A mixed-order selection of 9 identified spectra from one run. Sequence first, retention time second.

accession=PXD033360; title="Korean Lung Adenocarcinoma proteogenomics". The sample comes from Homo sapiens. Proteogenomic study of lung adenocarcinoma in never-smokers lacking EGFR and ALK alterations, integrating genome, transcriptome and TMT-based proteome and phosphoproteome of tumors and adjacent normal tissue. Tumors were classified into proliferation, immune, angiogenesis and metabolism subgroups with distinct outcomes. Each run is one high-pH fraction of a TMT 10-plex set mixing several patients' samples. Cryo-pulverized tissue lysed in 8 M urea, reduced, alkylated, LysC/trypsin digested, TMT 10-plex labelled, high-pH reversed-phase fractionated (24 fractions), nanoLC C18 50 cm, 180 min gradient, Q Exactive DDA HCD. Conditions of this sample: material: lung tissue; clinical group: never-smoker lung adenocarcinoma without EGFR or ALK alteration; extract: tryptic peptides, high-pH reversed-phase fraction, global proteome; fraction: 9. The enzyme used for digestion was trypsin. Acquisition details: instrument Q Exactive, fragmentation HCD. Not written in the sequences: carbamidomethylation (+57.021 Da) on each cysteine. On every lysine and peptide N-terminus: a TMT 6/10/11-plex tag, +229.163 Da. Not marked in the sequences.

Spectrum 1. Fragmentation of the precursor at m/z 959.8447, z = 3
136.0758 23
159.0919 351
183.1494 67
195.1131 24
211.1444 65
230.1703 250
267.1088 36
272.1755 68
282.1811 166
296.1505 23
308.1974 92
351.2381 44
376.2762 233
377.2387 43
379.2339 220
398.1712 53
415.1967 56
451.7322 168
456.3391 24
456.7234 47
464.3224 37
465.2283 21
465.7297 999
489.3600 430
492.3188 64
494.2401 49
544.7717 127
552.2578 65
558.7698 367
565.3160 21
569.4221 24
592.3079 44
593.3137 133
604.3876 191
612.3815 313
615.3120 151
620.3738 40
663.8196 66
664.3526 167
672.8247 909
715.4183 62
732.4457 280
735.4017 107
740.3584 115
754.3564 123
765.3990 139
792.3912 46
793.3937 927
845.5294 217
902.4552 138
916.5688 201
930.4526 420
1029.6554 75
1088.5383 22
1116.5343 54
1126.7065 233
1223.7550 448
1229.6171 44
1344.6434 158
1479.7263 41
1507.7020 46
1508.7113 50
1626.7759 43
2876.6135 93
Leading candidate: FSEAEHWLDYFPPLAIQDLK
Match confidence: 0.99
Identified fragments: 376.28 -> y1 | 489.36 -> y2 | 604.39 -> y3 | 732.45 -> y4 | 845.53 -> y5 | 916.57 -> y6 | 1029.66 -> y7 | 1126.71 -> y8 | 1223.76 -> y9 | 612.38 -> y9(2+) | 377.24 -> b1 | 593.31 -> b3 | 664.35 -> b4 | 793.39 -> b5 | 930.45 -> b6 | 465.73 -> b6(2+) | 1116.53 -> b7 | 558.77 -> b7(2+) | 1229.62 -> b8 | 615.31 -> b8(2+) | 1344.64 -> b9 | 672.82 -> b9(2+) | 1507.70 -> b10 | 754.36 -> b10(2+) | 715.42 -> y4-NH3 | 456.72 -> b6-H2O(2+) | 663.82 -> b9-H2O(2+) | 565.32 -> a3 | 765.40 -> a5 | 902.46 -> a6 | 1088.54 -> a7 | 183.15 -> internal PL-CO | 195.11 -> internal PP | 211.14 -> internal PL | 267.11 -> internal EH | 282.18 -> internal PLA | 308.20 -> internal PPL | 379.23 -> internal PPLA | 415.20 -> internal WLD | 492.32 -> internal PPLAI | 552.26 -> internal HWLD | 620.37 -> internal PPLAIQ | 136.08 -> immonium Y | 159.09 -> immonium W | 230.17 -> whole tag | 1508.71 -> b10 iso1
RT: 179.4 min

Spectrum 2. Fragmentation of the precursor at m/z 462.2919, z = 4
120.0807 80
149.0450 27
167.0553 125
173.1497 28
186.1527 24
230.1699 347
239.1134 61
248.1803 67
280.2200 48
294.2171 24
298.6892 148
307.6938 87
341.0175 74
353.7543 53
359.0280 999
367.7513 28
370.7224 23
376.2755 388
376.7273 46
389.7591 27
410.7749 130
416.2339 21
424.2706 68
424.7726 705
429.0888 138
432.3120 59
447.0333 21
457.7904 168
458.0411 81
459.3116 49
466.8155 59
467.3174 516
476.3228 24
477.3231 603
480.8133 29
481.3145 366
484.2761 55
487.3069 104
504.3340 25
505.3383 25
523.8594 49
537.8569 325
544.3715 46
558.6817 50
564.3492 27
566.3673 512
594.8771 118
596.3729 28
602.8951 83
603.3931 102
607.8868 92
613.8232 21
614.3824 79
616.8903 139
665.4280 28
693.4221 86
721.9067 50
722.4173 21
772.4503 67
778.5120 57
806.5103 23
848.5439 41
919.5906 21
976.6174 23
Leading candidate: KFNILGTHTK
Match confidence: 0.99
Identified fragments: 376.28 -> y1 | 477.32 -> y2 | 614.38 -> y3 | 307.69 -> y3(2+) | 772.45 -> y5 | 294.22 -> b1(2+) | 367.75 -> b2(2+) | 848.54 -> b3 | 424.77 -> b3(2+) | 481.31 -> b4(2+) | 537.86 -> b5(2+) | 566.37 -> b6(2+) | 616.89 -> b7(2+) | 459.31 -> y2-H2O | 596.37 -> y3-H2O | 298.69 -> y3-H2O(2+) | 607.89 -> b7-H2O(2+) | 457.79 -> parent-H2O(4+) | 458.04 -> parent-NH3(4+) | 239.11 -> internal TH | 120.08 -> immonium F | 230.17 -> whole tag
RT: 119.4 min

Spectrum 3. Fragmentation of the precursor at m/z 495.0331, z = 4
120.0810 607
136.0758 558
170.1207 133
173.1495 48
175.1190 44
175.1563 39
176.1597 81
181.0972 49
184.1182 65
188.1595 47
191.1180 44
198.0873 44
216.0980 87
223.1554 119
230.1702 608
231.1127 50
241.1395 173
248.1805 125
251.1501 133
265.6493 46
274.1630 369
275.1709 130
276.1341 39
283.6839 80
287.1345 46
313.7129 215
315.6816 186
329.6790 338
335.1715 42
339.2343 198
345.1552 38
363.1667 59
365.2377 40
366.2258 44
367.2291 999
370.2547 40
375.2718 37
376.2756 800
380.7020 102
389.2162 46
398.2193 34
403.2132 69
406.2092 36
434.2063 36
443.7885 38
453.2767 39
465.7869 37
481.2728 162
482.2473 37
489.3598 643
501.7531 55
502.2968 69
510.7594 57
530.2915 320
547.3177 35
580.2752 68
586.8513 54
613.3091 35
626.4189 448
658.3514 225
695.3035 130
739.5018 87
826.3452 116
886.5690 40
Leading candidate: HYQFASGAFLHIK
Match confidence: 0.99
Identified fragments: 376.28 -> y1 | 489.36 -> y2 | 626.42 -> y3 | 313.71 -> y3(2+) | 739.50 -> y4 | 370.25 -> y4(2+) | 886.57 -> y5 | 443.79 -> y5(2+) | 586.85 -> y9(2+) | 367.23 -> b1 | 184.12 -> b1(2+) | 530.29 -> b2 | 265.65 -> b2(2+) | 658.35 -> b3 | 329.68 -> b3(2+) | 403.21 -> b4(2+) | 482.25 -> b6(2+) | 510.76 -> b7(2+) | 501.75 -> b7-H2O(2+) | 339.23 -> a1 | 502.30 -> a2 | 198.09 -> internal ASG-H2O | 216.10 -> internal ASG | 223.16 -> internal LH-CO | 251.15 -> internal LH | 276.13 -> internal QF | 287.13 -> internal ASGA | 363.17 -> internal FASG | 389.22 -> internal GAFL | 398.22 -> internal FLH | 434.21 -> internal QFAS | 120.08 -> immonium F | 136.08 -> immonium Y | 230.17 -> whole tag
RT: 139.1 min

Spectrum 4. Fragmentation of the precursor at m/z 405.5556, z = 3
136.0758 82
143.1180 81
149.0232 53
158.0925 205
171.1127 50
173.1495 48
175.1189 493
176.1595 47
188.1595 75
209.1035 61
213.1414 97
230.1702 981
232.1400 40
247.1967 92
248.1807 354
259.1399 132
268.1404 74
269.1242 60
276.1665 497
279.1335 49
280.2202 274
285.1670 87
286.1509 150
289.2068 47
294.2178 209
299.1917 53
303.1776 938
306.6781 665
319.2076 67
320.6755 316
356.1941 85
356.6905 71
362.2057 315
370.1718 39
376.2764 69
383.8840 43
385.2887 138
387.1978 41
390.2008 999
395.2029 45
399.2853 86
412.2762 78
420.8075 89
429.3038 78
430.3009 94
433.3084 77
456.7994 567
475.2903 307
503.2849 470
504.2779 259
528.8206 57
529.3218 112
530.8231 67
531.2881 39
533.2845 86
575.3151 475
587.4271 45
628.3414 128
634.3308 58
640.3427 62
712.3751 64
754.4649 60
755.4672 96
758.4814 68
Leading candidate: CIHAVETR
Match confidence: 0.99
Identified fragments: 175.12 -> y1 | 276.17 -> y2 | 504.28 -> y4 | 575.32 -> y5 | 712.38 -> y6 | 356.69 -> y6(2+) | 390.20 -> b1 | 503.28 -> b2 | 640.34 -> b3 | 320.68 -> b3(2+) | 356.19 -> b4(2+) | 158.09 -> y1-NH3 | 259.14 -> y2-NH3 | 387.20 -> y3-H2O | 362.21 -> a1 | 475.29 -> a2 | 143.12 -> internal AV-CO | 171.11 -> internal AV | 209.10 -> internal HA | 230.17 -> whole tag
RT: 80.3 min

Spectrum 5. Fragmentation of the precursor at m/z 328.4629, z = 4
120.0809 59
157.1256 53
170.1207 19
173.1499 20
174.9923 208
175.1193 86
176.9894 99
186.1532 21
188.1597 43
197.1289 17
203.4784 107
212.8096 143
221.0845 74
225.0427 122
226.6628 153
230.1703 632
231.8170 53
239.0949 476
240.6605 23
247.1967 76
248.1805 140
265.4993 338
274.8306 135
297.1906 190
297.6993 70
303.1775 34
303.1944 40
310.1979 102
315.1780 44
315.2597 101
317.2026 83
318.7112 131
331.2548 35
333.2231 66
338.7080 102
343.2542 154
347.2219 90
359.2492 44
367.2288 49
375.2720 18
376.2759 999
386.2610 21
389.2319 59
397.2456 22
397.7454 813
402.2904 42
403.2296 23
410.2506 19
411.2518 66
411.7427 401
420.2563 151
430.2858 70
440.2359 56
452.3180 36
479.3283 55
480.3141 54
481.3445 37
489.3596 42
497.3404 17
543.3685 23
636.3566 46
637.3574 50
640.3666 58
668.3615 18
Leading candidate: LHRGEIK
Match confidence: 0.98
Identified fragments: 376.28 -> y1 | 489.36 -> y2 | 343.25 -> b1 | 480.31 -> b2 | 240.66 -> b2(2+) | 318.71 -> b3(2+) | 212.81 -> b3(3+) | 347.22 -> b4(2+) | 231.82 -> b4(3+) | 411.74 -> b5(2+) | 274.83 -> b5(3+) | 359.25 -> y1-NH3 | 310.20 -> b3-NH3(2+) | 338.71 -> b4-NH3(2+) | 403.23 -> b5-NH3(2+) | 315.26 -> a1 | 452.32 -> a2 | 230.17 -> whole tag
RT: 79.2 min

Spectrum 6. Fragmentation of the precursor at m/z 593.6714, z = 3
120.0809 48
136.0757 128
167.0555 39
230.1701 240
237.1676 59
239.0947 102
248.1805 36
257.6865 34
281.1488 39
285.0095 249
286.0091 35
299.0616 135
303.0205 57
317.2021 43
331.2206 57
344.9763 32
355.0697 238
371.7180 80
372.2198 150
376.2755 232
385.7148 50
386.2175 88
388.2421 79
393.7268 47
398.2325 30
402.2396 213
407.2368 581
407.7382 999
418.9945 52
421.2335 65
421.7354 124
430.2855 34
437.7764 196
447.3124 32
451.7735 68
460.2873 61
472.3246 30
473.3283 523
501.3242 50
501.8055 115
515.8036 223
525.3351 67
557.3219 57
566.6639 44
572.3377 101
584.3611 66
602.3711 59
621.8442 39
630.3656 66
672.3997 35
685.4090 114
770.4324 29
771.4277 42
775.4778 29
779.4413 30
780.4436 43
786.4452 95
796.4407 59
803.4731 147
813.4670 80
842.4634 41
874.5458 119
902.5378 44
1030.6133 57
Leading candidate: RGVFNVQM(ox)EPK
Match confidence: 0.99
Identified fragments: 376.28 -> y1 | 473.33 -> y2 | 237.17 -> y2(2+) | 602.37 -> y3 | 803.47 -> b5 | 402.24 -> b5(2+) | 902.54 -> b6 | 451.77 -> b6(2+) | 515.80 -> b7(2+) | 584.36 -> y3-H2O | 685.41 -> y4-CH4SO | 813.47 -> y5-CH4SO | 525.34 -> b3-NH3 | 672.40 -> b4-NH3 | 786.45 -> b5-NH3 | 393.73 -> b5-NH3(2+) | 775.48 -> a5 | 874.55 -> a6 | 572.34 -> parent-CH4SO(3+) | 120.08 -> immonium F | 230.17 -> whole tag
RT: 109.2 min

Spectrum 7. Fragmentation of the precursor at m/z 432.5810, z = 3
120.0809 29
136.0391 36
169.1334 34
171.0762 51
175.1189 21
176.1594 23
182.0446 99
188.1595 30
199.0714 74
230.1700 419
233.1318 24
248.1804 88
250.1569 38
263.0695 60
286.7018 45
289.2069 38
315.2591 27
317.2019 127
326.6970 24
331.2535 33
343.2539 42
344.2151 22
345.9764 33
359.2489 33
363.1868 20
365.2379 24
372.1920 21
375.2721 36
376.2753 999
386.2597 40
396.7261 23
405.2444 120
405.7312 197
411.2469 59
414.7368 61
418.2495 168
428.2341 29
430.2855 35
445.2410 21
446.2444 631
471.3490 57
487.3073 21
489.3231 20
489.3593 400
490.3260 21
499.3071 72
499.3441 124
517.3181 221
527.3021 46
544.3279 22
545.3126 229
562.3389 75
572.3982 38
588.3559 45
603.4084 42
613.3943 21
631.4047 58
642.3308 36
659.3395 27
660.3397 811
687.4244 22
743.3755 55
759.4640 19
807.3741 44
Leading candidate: SEVDM(ox)LK
Match confidence: 0.99
Identified fragments: 376.28 -> y1 | 489.36 -> y2 | 317.20 -> b1 | 446.24 -> b2 | 545.31 -> b3 | 660.34 -> b4 | 807.37 -> b5 | 359.25 -> y1-NH3 | 471.35 -> y2-H2O | 572.40 -> y3-CH4SO | 687.42 -> y4-CH4SO | 428.23 -> b2-H2O | 527.30 -> b3-H2O | 642.33 -> b4-H2O | 743.38 -> b5-CH4SO | 289.21 -> a1 | 418.25 -> a2 | 517.32 -> a3 | 411.25 -> parent-CH4SO(3+) | 263.07 -> internal DM(ox) | 230.17 -> whole tag
RT: 113.1 min

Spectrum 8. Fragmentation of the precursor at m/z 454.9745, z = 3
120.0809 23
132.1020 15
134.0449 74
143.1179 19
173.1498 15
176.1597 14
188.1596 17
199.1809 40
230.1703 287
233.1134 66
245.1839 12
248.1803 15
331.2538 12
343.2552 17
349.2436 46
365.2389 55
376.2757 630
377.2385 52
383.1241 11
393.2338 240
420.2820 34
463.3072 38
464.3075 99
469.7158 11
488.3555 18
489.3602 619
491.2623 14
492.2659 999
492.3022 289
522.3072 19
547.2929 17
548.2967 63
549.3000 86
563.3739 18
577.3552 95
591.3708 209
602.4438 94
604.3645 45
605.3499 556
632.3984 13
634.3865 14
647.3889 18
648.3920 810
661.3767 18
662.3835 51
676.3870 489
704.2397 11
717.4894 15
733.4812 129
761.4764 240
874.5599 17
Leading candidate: YVVGLIIK
Match confidence: 0.99
Identified fragments: 376.28 -> y1 | 489.36 -> y2 | 245.18 -> y2(2+) | 602.44 -> y3 | 393.23 -> b1 | 492.30 -> b2 | 591.37 -> b3 | 648.39 -> b4 | 761.48 -> b5 | 874.56 -> b6 | 365.24 -> a1 | 464.31 -> a2 | 563.37 -> a3 | 733.48 -> a5 | 230.17 -> whole tag
RT: 164.6 min

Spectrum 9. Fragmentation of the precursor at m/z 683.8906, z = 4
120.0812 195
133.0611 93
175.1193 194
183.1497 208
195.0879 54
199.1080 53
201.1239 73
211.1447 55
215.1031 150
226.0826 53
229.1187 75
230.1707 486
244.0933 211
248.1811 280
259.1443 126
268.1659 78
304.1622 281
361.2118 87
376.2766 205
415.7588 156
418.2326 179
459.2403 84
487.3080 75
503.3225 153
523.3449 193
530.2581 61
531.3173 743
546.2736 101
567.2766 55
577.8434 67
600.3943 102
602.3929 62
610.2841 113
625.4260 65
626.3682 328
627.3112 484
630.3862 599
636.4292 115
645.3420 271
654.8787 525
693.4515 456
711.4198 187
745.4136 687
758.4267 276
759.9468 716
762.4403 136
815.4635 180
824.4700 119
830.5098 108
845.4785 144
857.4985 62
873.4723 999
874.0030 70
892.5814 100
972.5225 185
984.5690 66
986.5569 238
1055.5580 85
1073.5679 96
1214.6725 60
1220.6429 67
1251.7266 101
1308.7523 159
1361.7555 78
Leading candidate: MGLVDQLVEPLGPGLKPPEER
Match confidence: 0.99
Identified fragments: 175.12 -> y1 | 304.16 -> y2 | 530.26 -> y4 | 627.31 -> y5 | 984.57 -> y6 | 577.84 -> y8(2+) | 1251.73 -> y9 | 626.37 -> y9(2+) | 1308.75 -> y10 | 654.88 -> y10(2+) | 711.42 -> y11(2+) | 759.95 -> y12(2+) | 824.47 -> y13(2+) | 874.00 -> y14(2+) | 361.21 -> b1 | 418.23 -> b2 | 531.32 -> b3 | 630.39 -> b4 | 745.41 -> b5 | 873.47 -> b6 | 986.56 -> b7 | 1214.67 -> b9 | 610.28 -> y5-NH3 | 815.46 -> y13-H2O(2+) | 503.32 -> a3 | 602.39 -> a4 | 845.48 -> a6 | 183.15 -> internal PL-CO | 201.12 -> internal VE-CO | 211.14 -> internal PL | 215.10 -> internal VD | 229.12 -> internal VE | 244.09 -> internal DQ | 268.17 -> internal PLG | 625.43 -> internal PGLK | 230.17 -> whole tag
Another precursor seems to contribute: NDSVIVDTFHGLFK (3+, m/z 684.05): 376.28 -> y1 | 459.24 -> b2 | 523.34 -> y2 | 546.27 -> b3 | 636.43 -> y3 | 645.34 -> b4 | 693.45 -> y4 | 758.43 -> b5 | 830.51 -> y5 | 857.50 -> b6 | 972.52 -> b7 | 1073.57 -> b8 | 1220.64 -> b9
RT: 167.2 min